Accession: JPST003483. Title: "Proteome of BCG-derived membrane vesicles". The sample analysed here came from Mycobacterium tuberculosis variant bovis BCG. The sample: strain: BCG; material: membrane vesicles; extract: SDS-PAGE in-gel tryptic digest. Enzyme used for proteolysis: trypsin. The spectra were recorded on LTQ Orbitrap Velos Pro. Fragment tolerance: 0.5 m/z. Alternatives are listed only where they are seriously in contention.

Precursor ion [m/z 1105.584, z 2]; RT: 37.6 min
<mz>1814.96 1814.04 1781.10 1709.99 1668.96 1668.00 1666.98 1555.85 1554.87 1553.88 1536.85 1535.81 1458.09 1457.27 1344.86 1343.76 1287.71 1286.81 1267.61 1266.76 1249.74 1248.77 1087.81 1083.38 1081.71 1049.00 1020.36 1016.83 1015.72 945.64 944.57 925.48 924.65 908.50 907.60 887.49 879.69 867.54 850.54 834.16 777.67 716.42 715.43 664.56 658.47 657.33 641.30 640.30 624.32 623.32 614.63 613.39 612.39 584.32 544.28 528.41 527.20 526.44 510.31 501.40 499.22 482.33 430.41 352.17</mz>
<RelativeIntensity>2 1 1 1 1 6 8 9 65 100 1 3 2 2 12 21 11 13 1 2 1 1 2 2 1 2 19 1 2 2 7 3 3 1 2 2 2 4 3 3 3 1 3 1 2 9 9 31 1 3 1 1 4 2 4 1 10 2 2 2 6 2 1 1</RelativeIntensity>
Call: (cam)-GGPQFLPLGPSSAGGDTIAAALR
Probability correct: 60%
Fragment assignments:
- 501.40: y5
- 527.20: b5-NH3
- 544.28: b5
- 640.30: b6-NH3
- 641.30: b6-NH3 isotope
- 657.33: b6
- 658.47: b6 isotope
- 715.43: y7
- 716.42: y7 isotope
- 777.67: y17^2
- 834.16: y18^2
- 850.54: b8-NH3
- 867.54: b8
- 924.65: b9
- 944.57: y10
- 945.64: y10 isotope
- 1020.36: y21^2
- 1286.81: y14
- 1287.71: y14 isotope
- 1343.76: y15
- 1344.86: y15 isotope
- 1535.81: y17-H2O
- 1553.88: y17
- 1554.87: y17 isotope
- 1666.98: y18
- 1668.00: y18 isotope